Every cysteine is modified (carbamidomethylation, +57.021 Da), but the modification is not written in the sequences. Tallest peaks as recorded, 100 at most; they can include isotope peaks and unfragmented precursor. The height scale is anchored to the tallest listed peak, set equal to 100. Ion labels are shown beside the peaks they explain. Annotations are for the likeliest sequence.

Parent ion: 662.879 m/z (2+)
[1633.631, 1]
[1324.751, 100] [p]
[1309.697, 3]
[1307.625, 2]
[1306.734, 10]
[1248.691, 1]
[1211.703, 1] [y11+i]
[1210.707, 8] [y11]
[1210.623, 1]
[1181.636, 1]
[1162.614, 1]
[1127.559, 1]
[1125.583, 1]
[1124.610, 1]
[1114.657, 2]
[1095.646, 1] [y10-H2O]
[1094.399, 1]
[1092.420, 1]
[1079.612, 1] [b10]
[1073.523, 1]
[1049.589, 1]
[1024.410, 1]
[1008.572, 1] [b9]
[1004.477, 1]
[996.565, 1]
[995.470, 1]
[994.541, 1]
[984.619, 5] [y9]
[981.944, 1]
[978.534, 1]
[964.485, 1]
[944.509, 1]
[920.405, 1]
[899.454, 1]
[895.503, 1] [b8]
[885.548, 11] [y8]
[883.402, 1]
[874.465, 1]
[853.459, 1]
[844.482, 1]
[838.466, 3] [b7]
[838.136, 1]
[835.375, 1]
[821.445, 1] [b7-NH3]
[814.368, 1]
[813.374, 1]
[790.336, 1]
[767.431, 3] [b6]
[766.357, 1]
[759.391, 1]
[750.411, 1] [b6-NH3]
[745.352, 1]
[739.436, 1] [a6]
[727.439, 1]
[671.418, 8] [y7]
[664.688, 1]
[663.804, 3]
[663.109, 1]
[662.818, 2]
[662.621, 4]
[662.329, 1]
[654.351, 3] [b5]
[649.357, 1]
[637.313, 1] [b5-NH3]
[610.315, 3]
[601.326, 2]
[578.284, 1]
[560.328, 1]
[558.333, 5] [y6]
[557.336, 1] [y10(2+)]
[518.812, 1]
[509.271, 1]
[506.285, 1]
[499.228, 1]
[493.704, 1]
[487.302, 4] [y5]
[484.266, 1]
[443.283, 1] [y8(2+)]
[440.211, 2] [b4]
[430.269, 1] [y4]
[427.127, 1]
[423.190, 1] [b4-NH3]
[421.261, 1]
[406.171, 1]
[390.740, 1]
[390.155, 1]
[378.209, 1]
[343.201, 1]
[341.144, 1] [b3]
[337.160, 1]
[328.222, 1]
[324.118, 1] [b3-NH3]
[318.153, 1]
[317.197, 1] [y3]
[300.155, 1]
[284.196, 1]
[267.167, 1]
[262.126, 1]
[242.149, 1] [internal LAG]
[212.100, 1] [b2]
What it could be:
1. NPEVK[hydroxyisobutyryl]LAGLAAR, probability 90%
Chemical formula: C58H101N17O18
Calculated mass: 1323.7510 Da
Bonds covered: 10 of 11
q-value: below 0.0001
Source protein: Aminomethyltransferase, mitochondrial (Amt, Q8CFA2)
Taxon: Mus musculus
Observed mass: 1323.743 Da
Order taken from the database: A11-R12

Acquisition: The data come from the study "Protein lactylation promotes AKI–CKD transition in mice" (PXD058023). The specimen is from Mus musculus. Conditions of this sample: material: kidney. Digestion enzyme: trypsin. The measurements were made on timsTOF Pro. The peak lists were processed by MaxQuant, which moves fragments of known charge to their 1+ m/z.